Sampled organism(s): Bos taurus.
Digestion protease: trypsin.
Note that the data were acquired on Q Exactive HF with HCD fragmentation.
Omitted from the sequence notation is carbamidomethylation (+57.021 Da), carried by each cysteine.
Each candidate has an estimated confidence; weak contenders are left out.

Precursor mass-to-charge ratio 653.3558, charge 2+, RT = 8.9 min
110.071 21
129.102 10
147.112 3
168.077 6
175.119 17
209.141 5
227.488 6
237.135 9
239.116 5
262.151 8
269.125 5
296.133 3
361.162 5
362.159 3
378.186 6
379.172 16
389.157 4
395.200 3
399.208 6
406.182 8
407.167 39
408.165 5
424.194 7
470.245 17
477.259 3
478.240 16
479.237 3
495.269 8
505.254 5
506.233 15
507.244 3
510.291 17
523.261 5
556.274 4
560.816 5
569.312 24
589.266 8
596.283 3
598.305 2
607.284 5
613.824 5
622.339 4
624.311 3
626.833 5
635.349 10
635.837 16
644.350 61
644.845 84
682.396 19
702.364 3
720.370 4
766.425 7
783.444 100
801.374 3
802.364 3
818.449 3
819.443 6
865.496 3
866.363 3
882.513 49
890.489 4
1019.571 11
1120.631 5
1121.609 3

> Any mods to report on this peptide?
Negative.

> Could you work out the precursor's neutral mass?
1304.697 Da = 2 × (m/z − 1.00728).

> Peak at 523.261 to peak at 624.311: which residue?
The match is threonine (T): gap 101.050, residue mass 101.048.

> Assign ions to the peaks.
175.119  y1 +R
262.151  y2 +S
399.208  y3 +H
470.245  y4 +A
569.312  y5 +V
682.396  y6 +I
783.444  y7 +T
882.513  y8 +V
1019.571  y9 +H
510.291  y9^2
1120.631  y10 +T
560.816  y10^2
424.194  b4
523.261  b5 +V
624.311  b6 +T
766.425  y7-17
865.496  y8-17
168.077  b2-18
269.125  b3-18
406.182  b4-18
407.167  b4-17
505.254  b5-18
506.233  b5-17
607.284  b6-17
720.370  b7-17
818.449  b8-18
819.443  b8-17
495.269  a5
644.350  prec-18^2
644.845  prec-17^2
209.141  internal HV-28
237.135  internal HV
239.116  internal TH
296.133  internal GTH
395.200  internal GTHV
110.071  imm H

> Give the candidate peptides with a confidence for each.
QGTHVTIVAHSR
Match probability: 0.99

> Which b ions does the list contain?
b4, b5 and b6.

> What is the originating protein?
Pyruvate dehydrogenase E1 component subunit beta, mitochondrial (PDHB, P11966), residues 233 to 244.

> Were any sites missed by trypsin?
No site was missed.